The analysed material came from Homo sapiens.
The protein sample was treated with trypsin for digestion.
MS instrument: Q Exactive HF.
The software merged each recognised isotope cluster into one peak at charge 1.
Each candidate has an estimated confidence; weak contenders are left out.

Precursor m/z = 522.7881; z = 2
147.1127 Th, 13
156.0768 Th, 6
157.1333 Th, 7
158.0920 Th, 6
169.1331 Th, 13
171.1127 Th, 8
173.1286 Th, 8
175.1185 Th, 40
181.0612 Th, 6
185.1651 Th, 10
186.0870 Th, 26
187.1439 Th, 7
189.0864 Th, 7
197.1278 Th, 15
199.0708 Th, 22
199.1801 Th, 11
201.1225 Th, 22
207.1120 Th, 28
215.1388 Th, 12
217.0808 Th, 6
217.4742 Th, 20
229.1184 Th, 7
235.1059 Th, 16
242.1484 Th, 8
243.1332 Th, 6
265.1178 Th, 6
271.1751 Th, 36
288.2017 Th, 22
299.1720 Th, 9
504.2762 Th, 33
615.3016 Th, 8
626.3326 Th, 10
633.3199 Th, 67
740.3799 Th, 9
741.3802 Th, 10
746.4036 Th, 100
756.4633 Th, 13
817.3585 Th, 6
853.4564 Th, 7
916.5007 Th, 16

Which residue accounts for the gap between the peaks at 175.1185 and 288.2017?
Difference 113.0832, in line with leucine or isoleucine (L/I) (residue mass 113.0841).

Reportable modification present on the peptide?
No modification to report.

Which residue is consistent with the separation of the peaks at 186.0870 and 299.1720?
The match is leucine or isoleucine (L/I): gap 113.0850, residue mass 113.0841.

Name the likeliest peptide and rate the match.
GAGLLESELR
P(correct): 0.99
Close rivals: none

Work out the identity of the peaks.
158.0920 -> a3, 171.1127 -> internal-GL, 175.1185 -> y1, 186.0870 -> b3, 189.0864 -> internal-ES-CO, 199.0708 -> internal-ES-H2O, 215.1388 -> internal-LE-CO, 217.0808 -> internal-ES, 242.1484 -> internal-AGL, 243.1332 -> internal-LE, 271.1751 -> y2-NH3, 288.2017 -> y2, 299.1720 -> b4, 504.2762 -> y4, 615.3016 -> y5-H2O, 633.3199 -> y5, 746.4036 -> y6, 916.5007 -> y8

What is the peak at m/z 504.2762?
m/z 504.2762 = y4; the last 4 residues (SELR), charge 1+.

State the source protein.
High affinity cAMP-specific and IBMX-insensitive 3',5'-cyclic phosphodiesterase 8A (PDE8A, O60658), residues 47 to 56.

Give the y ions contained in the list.
y1, y2, y4, y5, y6 and y8.

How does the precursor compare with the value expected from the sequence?
The mass error is +0.5 ppm, as the calculated m/z is 522.7878.